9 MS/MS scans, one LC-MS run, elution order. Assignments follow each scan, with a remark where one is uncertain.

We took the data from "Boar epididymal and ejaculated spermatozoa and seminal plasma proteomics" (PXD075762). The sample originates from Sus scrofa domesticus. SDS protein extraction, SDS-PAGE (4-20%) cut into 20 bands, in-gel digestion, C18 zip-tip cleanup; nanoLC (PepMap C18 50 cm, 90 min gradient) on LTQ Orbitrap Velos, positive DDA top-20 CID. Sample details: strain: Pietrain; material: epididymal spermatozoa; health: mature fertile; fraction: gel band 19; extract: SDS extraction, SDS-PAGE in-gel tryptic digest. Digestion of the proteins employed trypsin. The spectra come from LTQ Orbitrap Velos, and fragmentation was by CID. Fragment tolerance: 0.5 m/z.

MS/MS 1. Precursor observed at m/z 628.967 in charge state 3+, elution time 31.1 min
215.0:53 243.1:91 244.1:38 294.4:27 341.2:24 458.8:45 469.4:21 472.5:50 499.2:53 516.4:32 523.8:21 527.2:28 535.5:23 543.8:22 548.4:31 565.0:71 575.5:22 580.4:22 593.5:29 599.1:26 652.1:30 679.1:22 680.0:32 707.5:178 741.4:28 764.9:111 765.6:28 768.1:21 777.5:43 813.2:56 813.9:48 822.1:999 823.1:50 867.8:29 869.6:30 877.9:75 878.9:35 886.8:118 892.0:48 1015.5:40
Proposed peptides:
- IENDGVEIHTC[+57.0215]TVQGGR	0.99
Modifications: carbamidomethylation on C11; Monoisotopic mass: 1883.8796 Da; Source protein: Defensin beta 136 (DEFB136, A0A8D0J6N0); Cleavage: one end was not made by the enzyme
Assignments:
  516.4 y5
  777.5 y7
  1015.5 y9
  565.0 y10++
  679.1 y12++
  707.5 y13++
  764.9 y14++
  822.1 y15++
  886.8 y16++
  243.1 b2
  472.5 b4

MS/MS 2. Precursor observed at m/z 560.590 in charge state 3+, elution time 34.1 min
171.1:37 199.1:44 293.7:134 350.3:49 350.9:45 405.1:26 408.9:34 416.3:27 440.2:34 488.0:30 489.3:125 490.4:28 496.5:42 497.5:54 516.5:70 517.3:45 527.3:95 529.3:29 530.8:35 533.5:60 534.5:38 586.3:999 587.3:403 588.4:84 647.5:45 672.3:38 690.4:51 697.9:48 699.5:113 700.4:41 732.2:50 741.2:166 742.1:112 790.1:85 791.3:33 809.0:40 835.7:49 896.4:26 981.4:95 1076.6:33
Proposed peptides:
- TPSC[+57.0215]DQ[+0.9840]YKLPGC[+57.0215]PR	0.95
Modifications: carbamidomethylation on C4, deamidation on Q6 and carbamidomethylation on C12; Monoisotopic mass: 1678.7443 Da
Assignments:
  489.3 y4
  586.3 y5
  293.7 y5++
  699.5 y6
  350.3 y6++
  697.9 y11++
  741.2 y12++
  790.1 y13++
  527.3 y13+++
  199.1 b2
  690.4 b6
  981.4 b8
  672.3 b6-H2O
  171.1 a2
  490.4 y4 isotope
  587.3 y5 isotope
  700.4 y6 isotope

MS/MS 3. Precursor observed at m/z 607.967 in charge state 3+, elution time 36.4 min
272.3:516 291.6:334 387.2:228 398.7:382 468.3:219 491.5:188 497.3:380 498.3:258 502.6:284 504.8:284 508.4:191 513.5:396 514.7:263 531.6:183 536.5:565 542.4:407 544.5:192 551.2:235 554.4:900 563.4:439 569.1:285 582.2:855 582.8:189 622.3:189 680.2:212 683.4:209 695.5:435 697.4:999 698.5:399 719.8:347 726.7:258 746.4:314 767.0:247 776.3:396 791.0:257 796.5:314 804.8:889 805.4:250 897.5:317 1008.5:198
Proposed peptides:
- RNPEPW[+15.9949]ETVDPNVPR	0.45
- RNPEP[+15.9949]WETVDPNVPR	0.15
- RNP[+15.9949]EPWETVDPNVPR	0.10
Too few site-determining ions to place the modification firmly.
Assignments, taking the likeliest candidate:
  272.3 y2
  697.4 y6
  796.5 y7
  897.5 y8
  497.3 b4
  563.4 b9++
  726.7 b12++
  468.3 y4-NH3
  554.4 b9-H2O++
  767.0 b13-H2O++
  398.7 y7++ or b6++
  504.8 b8-H2O++ or y9-H2O++
  776.3 b13++ or y13++
  698.5 y6 isotope

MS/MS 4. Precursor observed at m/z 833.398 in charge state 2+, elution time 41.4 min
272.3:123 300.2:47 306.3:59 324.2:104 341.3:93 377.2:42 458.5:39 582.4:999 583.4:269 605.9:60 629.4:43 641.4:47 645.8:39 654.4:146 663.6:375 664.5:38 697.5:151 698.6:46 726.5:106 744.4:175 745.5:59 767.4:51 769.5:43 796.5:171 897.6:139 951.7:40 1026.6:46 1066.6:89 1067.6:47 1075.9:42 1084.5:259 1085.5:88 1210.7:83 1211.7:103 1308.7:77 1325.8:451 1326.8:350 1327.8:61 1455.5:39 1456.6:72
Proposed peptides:
- NPEPW[+15.9949]ETVDPNVPR	0.60
- NPEP[+15.9949]WETVDPNVPR	0.10
Too few site-determining ions to place the modification firmly.
Assignments, taking the likeliest candidate:
  272.3 y2
  582.4 y5
  697.5 y6
  796.5 y7
  897.6 y8
  1026.6 y9
  1325.8 y11
  663.6 y11++
  341.3 b3
  769.5 b6
  1084.5 b9
  1210.7 y10-H2O
  1211.7 y10-NH3
  605.9 y10-H2O++
  1308.7 y11-NH3
  654.4 y11-H2O++
  324.2 b3-NH3
  1066.6 b9-H2O
  583.4 y5 isotope
  698.6 y6 isotope
  1085.5 b9 isotope
  1326.8 y11 isotope

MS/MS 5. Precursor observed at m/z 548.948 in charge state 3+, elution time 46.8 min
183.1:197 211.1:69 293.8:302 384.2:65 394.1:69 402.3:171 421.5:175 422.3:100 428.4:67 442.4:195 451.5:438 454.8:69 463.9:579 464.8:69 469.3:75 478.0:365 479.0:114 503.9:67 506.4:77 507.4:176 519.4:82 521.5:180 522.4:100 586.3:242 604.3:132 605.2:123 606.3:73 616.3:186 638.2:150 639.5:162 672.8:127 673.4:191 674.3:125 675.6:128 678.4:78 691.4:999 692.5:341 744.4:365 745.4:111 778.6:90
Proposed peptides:
- VFHSLC[+57.0215]PISW[+15.9949]VQR	0.75
Assignments:
  402.3 y3
  604.3 y4
  691.4 y5
  451.5 y7++
  744.4 b6
  421.5 b7++
  478.0 b8++
  521.5 b9++
  586.3 y4-H2O
  673.4 y5-H2O
  442.4 y7-H2O++
  692.5 y5 isotope
  745.4 b6 isotope

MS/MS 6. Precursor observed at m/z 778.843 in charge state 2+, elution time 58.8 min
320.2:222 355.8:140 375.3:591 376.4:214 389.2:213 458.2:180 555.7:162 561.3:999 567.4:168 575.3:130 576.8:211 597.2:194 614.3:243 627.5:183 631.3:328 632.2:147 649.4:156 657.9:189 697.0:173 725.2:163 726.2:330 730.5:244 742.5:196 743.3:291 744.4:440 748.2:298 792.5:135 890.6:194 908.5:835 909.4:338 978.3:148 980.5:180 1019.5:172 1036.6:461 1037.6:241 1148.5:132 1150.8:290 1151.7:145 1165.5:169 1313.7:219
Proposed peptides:
- ENYNQEW[+31.9898]WSLR	0.75
Assignments:
  375.3 y3
  561.3 y4
  908.5 y6
  1036.6 y7
  1313.7 y9
  649.4 b5
  1019.5 y7-NH3
  389.2 b3-H2O
  631.3 b5-H2O
  978.3 b7-H2O
  1165.5 b8-NH3
  376.4 y3 isotope
  632.2 b5-H2O isotope
  909.4 y6 isotope
  1037.6 y7 isotope

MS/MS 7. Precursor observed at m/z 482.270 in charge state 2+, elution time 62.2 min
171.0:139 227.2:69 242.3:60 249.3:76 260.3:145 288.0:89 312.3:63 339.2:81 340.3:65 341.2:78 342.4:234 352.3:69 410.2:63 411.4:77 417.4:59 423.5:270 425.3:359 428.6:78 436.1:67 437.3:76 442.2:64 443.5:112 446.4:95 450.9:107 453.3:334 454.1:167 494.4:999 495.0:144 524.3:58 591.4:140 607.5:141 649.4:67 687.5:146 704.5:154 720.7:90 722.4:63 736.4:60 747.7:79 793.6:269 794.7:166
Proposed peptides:
- AVAMLW[+31.9898]KL	0.75
Assignments:
  260.3 y2
  591.4 y4
  722.4 y5
  793.6 y6
  704.5 b6
  794.7 y6 isotope

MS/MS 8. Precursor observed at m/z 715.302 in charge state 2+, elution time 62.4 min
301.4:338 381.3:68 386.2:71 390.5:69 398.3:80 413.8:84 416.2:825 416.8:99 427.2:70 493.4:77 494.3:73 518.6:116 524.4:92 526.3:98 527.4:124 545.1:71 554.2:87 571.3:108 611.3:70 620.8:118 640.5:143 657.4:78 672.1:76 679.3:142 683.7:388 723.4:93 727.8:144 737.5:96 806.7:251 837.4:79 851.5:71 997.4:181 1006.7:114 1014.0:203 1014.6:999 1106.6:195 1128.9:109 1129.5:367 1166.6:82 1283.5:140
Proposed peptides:
- MFGSSM[+31.9898]DLIDPGQ	0.20
- M[+31.9898]FGSSMDLIDPGQ	0.15
Too few site-determining ions to place the modification firmly.
Assignments, taking the likeliest candidate:
  301.4 y3
  416.2 y4
  1014.6 b9
  1129.5 b10
  1283.5 b12
  398.3 y4-H2O

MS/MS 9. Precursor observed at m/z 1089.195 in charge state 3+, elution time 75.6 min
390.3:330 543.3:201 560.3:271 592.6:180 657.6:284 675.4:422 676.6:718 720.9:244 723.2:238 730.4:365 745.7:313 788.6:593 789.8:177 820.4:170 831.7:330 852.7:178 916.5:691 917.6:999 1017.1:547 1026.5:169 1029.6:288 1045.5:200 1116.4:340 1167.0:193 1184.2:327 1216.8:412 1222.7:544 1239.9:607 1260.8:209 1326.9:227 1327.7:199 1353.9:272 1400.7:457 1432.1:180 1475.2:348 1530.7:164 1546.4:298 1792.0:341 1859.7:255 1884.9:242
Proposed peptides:
- LDNQGKFNAWTAQSNSASEWLQIDLGSQR with an M+1 precursor	0.70
Assignments:
  390.3 y3
  560.3 y5
  675.4 y6
  788.6 y7
  916.5 y8
  1029.6 y9
  852.7 y15++
  543.3 y5-NH3
  1400.7 b25-H2O++
  917.6 b8 or b17++